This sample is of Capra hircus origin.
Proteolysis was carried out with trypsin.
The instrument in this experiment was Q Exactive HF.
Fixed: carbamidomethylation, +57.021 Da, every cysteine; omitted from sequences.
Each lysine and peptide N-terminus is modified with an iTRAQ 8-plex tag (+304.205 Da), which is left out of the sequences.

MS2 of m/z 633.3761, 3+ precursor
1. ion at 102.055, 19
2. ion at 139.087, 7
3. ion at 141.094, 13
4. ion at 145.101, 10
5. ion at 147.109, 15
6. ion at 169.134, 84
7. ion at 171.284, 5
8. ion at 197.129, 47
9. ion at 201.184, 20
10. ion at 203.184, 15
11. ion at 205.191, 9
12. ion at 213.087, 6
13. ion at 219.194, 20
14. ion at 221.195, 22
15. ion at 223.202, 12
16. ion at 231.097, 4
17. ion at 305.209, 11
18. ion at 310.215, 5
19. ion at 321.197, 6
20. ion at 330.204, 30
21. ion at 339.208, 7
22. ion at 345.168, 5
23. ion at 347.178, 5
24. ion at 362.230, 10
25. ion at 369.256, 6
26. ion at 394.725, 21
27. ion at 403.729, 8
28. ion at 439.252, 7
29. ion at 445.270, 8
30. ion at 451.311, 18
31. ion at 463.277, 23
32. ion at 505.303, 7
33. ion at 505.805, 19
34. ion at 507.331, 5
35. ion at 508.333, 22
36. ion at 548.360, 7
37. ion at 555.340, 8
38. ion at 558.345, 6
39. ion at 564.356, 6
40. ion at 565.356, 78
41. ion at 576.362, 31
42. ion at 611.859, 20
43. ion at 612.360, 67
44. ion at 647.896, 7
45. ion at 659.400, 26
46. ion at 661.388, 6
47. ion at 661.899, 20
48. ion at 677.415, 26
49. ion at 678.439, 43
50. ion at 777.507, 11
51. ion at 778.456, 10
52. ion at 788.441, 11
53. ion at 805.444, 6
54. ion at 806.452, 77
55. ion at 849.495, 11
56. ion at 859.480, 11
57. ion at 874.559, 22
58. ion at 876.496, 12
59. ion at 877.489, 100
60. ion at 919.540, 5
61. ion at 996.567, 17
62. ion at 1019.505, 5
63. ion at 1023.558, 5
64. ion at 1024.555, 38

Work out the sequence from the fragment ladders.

Precursor neutral mass is 1897.106 Da (m/z 633.3761, charge state 3+).

In the y series, reading runs from the C-terminus and begins at water plus a proton (19.018):
y1 451.311: +432.293 = K(+304.21)
y2 508.333: +57.022 = G
y3 565.356: +57.023 = G
y4 678.439: +113.083 = L/I
y5 777.507: +99.068 = V
y6 874.559: +97.052 = P
Intact peptide (MH+) less the final y ion: 1023.55 = a gap of unknown composition

b ions: N-terminus first, starting mass one proton (1.007):
b1 362.230: +361.223 = G with the terminal +304.21
b2 463.277: +101.047 = T
b3 576.362: +113.085 = L/I
b4 677.415: +101.053 = T
b5 806.452: +129.037 = E
b6 877.489: +71.037 = A
b7 1024.555: +147.066 = F

The spectrum matches GTLTEAFPVLGGK, whose calculated mass is 1897.113 Da. Telling L from I takes more than these masses.

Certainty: 0.99
Assignments: 102.06 [imm(E)]; 169.13 [internal-PV-CO]; 197.13 [internal-PV]; 213.09 [internal-TE-H2O]; 231.10 [internal-TE]; 305.21 [intact tag]; 362.23 [b1]; 445.27 [b2-H2O]; 451.31 [y1]; 463.28 [b2]; 508.33 [y2]; 558.35 [b3-H2O]; 565.36 [y3]; 576.36 [b3]; 659.40 [b4-H2O]; 677.42 [b4]; 678.44 [y4]; 777.51 [y5]; 778.46 [a5]; 788.44 [b5-H2O]; 806.45 [b5]; 849.50 [a6]; 859.48 [b6-H2O]; 874.56 [y6]; 877.49 [b6]; 1024.56 [b7]